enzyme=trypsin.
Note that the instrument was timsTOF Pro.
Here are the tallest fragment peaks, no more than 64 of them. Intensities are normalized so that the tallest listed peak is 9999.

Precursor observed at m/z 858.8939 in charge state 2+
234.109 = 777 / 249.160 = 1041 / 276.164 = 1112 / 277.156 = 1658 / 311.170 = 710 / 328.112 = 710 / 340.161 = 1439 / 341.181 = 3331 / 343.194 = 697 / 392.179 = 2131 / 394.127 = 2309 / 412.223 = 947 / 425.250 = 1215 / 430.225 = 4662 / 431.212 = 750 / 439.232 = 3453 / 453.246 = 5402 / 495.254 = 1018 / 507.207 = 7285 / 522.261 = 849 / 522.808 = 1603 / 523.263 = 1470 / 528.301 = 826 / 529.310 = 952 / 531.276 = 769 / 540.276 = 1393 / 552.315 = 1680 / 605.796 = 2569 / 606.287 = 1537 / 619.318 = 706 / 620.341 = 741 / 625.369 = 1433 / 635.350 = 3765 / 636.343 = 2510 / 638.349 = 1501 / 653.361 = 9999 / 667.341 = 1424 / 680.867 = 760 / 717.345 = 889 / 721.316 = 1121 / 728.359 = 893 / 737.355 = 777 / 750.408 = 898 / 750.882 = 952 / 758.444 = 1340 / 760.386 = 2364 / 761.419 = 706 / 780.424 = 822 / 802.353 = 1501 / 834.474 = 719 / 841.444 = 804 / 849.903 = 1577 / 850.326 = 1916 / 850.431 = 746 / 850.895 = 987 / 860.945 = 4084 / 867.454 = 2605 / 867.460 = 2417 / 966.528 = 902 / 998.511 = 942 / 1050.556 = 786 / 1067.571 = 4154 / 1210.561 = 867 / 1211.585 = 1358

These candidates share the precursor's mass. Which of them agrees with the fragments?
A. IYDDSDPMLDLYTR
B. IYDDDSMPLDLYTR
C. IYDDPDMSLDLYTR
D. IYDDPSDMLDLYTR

C, which is IYDDPDMSLDLYTR. Compare the matched b and y ions: 11 for A, 11 for B, 14 for C and 11 for D.

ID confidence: 0.99
Labelled peaks: 276.164: y2 | 439.232: y3 | 552.315: y4 | 667.341: y5 | 780.424: y6 | 867.454: y7 | 998.511: y8 | 1210.561: y10 | 605.796: y10 2+ | 802.353: y13 2+ | 277.156: b2 | 392.179: b3 | 507.207: b4 | 850.326: b7 | 850.431: y7-NH3 | 249.160: a2 | 849.903: precursor-H2O 2+ | 328.112: internal DDP | 394.127: internal YDD